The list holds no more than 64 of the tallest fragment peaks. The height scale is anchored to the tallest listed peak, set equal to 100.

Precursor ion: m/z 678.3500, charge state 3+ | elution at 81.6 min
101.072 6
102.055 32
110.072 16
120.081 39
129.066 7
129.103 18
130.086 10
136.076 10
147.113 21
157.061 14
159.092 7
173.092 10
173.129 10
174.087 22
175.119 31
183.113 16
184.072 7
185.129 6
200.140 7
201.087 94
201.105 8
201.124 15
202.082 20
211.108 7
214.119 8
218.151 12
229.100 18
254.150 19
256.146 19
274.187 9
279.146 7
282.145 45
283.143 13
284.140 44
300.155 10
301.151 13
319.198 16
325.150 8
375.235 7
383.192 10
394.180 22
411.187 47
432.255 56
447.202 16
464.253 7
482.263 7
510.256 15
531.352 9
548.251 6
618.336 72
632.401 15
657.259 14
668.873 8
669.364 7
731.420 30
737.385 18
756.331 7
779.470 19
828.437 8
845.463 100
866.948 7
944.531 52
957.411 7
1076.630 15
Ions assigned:
ion	m/z
Imm-H	110.072
Imm-F	120.081
y1-18	129.103
y1-17	130.086
y1	147.113
a2	174.087
b2-18	184.072
y2-18	200.140
y2-17	201.124
b2	202.082
y2	218.151
b3-18	283.143
b3	301.151
y3	319.198
y5	531.352
y6	632.401
y7	779.470
y16^2	866.948
b9	957.411
y10	1076.630
Sequence: NSVAFDHADPSIFTVLTAK
Chance of being right: 99%
Modifications: none
Elemental formula: C92H141N23O29
Precursor error: +0.8 ppm
Intensity explained: 24%
Backbone bonds with an ion: 9 of 18
Source protein: Homogentisate 1,2-dioxygenase (HGD, Q93099)
Protein positions: 286-304
Species: Homo sapiens

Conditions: Species: Homo sapiens. The sample: material: liver tissue; method: LC-MS/MS, Q Exactive HF. Which fragmentation method? HCD.